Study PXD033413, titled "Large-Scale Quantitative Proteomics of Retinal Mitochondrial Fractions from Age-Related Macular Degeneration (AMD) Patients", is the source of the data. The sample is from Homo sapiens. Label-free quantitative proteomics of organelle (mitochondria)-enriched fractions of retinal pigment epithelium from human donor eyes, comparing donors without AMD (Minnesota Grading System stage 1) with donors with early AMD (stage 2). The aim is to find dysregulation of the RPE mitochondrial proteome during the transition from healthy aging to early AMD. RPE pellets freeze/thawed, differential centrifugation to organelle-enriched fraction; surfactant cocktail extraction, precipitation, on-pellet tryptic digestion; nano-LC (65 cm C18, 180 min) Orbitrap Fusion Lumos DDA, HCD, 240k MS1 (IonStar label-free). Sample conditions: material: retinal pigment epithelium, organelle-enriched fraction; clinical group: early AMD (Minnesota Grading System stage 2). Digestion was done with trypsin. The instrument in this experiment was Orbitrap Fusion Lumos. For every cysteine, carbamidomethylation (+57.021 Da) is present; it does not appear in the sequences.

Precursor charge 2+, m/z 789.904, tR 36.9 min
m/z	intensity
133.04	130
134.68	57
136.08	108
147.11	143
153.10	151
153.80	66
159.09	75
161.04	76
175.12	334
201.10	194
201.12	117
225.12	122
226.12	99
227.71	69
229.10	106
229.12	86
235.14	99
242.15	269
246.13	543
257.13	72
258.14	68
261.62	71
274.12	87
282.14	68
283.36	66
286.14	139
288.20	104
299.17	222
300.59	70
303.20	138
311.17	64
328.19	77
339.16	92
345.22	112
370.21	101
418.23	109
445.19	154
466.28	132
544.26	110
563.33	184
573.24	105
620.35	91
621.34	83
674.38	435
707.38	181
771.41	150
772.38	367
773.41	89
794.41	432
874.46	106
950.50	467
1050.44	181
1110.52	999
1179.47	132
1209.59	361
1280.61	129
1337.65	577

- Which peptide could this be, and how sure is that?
  LQGAVCGVSSGPPPPR
Confidence in the match: confident
Other candidates: none

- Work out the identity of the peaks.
  C(cam) immonium (133.04); y1 (175.12); b2-NH3 (225.12); b2 (242.15); b3-NH3 (282.14); b3 (299.17); int. SGPP (339.16); b4 (370.21); y4 (466.28); y5 (563.33); y6 (620.35); y7 (707.38); y8 (794.41); y10 (950.50); y11 (1110.52); y12 (1209.59); y14 (1337.65)

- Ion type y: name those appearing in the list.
  y1, y4, y5, y6, y7, y8, y10, y11, y12 and y14.

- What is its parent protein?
  C-type mannose receptor 2 (MRC2, Q9UBG0), residues 1238 to 1253.

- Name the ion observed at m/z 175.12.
  At m/z 175.12 the ion is y1, which denotes the last residue (R), charge 1+.

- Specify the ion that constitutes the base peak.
  The m/z 1110.52 peak is y11, meaning the last 11 residues (CGVSSGPPPPR), charge 1+.